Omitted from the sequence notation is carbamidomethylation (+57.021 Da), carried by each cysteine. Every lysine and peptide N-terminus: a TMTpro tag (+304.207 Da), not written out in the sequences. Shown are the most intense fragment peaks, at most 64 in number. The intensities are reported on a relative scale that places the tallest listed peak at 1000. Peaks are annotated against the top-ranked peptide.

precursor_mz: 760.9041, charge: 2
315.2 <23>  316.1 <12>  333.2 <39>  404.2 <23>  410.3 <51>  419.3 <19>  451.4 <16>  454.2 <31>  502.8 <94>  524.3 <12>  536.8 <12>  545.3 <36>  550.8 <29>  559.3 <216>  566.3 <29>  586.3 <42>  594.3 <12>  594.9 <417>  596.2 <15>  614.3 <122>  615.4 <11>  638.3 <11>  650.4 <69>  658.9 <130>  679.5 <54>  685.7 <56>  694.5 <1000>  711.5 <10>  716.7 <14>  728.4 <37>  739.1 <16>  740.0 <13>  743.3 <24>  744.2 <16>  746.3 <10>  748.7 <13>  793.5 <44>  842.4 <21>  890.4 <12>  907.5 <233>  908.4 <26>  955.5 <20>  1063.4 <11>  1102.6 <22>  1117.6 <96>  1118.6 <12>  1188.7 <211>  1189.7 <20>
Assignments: y3 +QAD = 333.2, y4 +A = 404.2, y6 +PL = 614.3, y7 +N = 728.4, y8 +N = 842.4, y10 +FI = 1102.6, b2 +NF = 566.3, b3 +I = 679.5, b4 +N = 793.5, b5 +N = 907.5, b7 +PL = 1117.6, b8 +A = 1188.7, y3-H2O = 315.2, y6 isotope = 615.4, b5 isotope = 908.4, b7 isotope = 1118.6, b8 isotope = 1189.7
Hits:
1) NFINNPLAQAD (high, 99%)
Modified residues: only the fixed ones
Chemical formula: C61[13C]7H106N16[15N]2O21
Matched intensity: 30%
Cleavages seen: 7 of 10
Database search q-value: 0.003
Source protein: Myosin-9 (MYH9, P35579)
Location: 15-25
Termini: one end was not made by the enzyme

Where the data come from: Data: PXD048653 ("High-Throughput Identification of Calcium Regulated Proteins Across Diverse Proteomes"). The sample was prepared from Homo sapiens. Peptides were generated by digestion with trypsin. The fragmentation method was CID, and the measurements were made on Orbitrap Eclipse. Fragment masses are of low resolution, good to about 0.5 m/z.